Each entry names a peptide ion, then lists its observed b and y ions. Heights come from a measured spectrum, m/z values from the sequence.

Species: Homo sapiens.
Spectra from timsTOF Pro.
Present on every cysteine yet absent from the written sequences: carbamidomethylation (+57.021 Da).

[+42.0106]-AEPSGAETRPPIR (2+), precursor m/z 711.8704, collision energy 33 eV
(385.256 7471) = y3
(427.182 5542) = b4
(482.309 10000) = y4
(638.410 4338) = y5
(941.432 5303) = b9
(1248.622 2529) = b12

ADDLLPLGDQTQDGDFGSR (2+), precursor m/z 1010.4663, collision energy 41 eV
(302.098 5459) = b3
(415.182 10000) = b4
(466.241 4336) = y4
(528.266 3215) = b5
(625.319 2908) = b6
(638.289 4949) = y6
(738.403 3367) = b7
(753.316 8672) = y7
(795.425 4795) = b8
(881.375 2959) = y8
(982.422 4795) = y9
(1038.510 2603) = b10
(1110.481 561) = y10
(1225.508 3113) = y11
(1282.529 2296) = y12
(1395.614 3215) = y13
(1492.666 1990) = y14

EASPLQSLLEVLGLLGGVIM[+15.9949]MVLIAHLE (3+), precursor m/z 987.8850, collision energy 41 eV
(469.241 10000) = y4
(582.325 6299) = y5
(626.314 6699) = b6
(1072.553 5198) = y9

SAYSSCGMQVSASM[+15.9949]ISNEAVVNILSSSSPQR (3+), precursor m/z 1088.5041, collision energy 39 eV
(322.140 8189) = b3
(1088.569 3362) = y10
(1097.044 10000) = y21 2+
(1146.579 6636) = y22 2+

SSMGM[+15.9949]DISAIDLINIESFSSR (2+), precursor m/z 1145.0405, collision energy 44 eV
(349.183 7900) = y3
(510.169 4585) = b5
(583.283 10000) = y5
(625.196 5195) = b6
(712.326 5522) = y6
(738.280 2430) = b7
(825.312 2651) = b8
(825.410 5854) = y7
(896.349 5581) = b9
(939.453 4033) = y8
(1009.433 3977) = b10
(1052.537 1326) = y9
(1124.460 1934) = b11
(1280.648 4917) = y11
(1350.628 3481) = b13
(1464.769 1326) = y13

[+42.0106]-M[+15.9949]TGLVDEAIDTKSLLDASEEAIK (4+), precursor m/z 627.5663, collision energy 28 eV
(338.679 8960) = y6 2+
(560.275 6226) = b5
(589.319 9434) = y5
(666.821 8301) = b12 2+
(676.351 5757) = y6
(747.388 2737) = y7
(766.879 6509) = b14 2+
(816.938 10000) = y15 2+
(875.382 3208) = b8
(880.935 9150) = b16 2+

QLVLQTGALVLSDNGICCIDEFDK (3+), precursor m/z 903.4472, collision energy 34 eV
(242.150 4094) = b2
(262.140 3896) = y2
(409.208 3071) = y3
(538.251 945) = y4
(543.715 10000) = y8 2+
(582.361 2598) = b5
(600.257 3347) = y9 2+
(653.278 6338) = y5
(683.409 2205) = b6
(740.430 1654) = b7
(766.362 2520) = y6
(786.819 2008) = y13 2+
(811.467 4607) = b8
(843.361 4883) = y14 2+
(924.551 1299) = b9
(926.392 3896) = y7
(1023.620 4055) = b10
(1086.423 3267) = y8
(1136.704 1929) = b11
(1223.736 866) = b12
(1256.529 984) = y10
(1622.911 1378) = b16

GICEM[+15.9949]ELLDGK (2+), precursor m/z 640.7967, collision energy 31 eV
(319.161 4392) = y3
(331.143 4189) = b3
(432.245 10000) = y4
(545.329 5610) = y5
(674.372 2703) = y6
(821.407 4797) = y7
(849.348 3647) = b7
(950.450 5542) = y8
(962.432 4258) = b8
(1110.481 3987) = y9

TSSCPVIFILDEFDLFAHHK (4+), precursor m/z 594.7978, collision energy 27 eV
(284.172 4575) = y2
(436.150 4939) = b4
(492.268 2874) = y4
(533.202 4534) = b5
(572.283 5181) = y9 2+
(629.796 5425) = y10 2+
(632.271 3076) = b6
(639.336 445) = y5
(686.338 10000) = y11 2+
(742.880 3157) = y12 2+
(745.355 2429) = b7
(752.420 769) = y6
(816.414 3806) = y13 2+
(867.447 3118) = y7
(872.956 2632) = y14 2+
(892.423 2106) = b8
(971.017 4736) = y16 2+
(1005.507 2469) = b9
(1014.516 1781) = y8
(1143.558 1578) = y9
(1371.669 1093) = y11

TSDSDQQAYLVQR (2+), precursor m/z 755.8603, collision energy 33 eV
(303.178 7021) = y2
(304.114 4807) = b3
(391.146 4951) = b4
(402.246 10000) = y3
(506.173 5479) = b5
(515.330 6250) = y4
(634.231 5864) = b6
(678.393 6201) = y5
(749.430 4087) = y6
(762.290 3845) = b7
(833.327 3989) = b8
(877.489 6011) = y7
(996.391 3845) = b9
(1005.548 3413) = y8
(1109.475 3220) = b10
(1120.575 3364) = y9
(1207.607 2356) = y10
(1208.543 5479) = b11
(1409.666 1635) = y12

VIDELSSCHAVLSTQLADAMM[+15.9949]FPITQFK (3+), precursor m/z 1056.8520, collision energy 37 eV
(422.240 7881) = y3
(523.287 5684) = y4
(733.424 3181) = y6
(764.881 8032) = y13 2+
(877.443 7803) = b16 2+
(880.493 3711) = y7
(912.962 5908) = b17 2+
(970.475 7046) = b18 2+
(1027.528 5381) = y8
(1158.569 2576) = y9
(1300.121 10000) = y23 2+
(1528.754 1515) = y13

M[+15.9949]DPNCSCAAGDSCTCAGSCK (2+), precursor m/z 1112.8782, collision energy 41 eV
(307.143 10000) = y2
(474.165 6748) = b4
(522.234 5039) = y5
(634.196 5610) = b5
(881.259 5283) = b7
(952.296 3496) = b8
(1030.375 6343) = y9
(1080.354 5771) = b10
(1195.381 732) = b11
(1202.423 6016) = y11
(1344.498 3660) = y13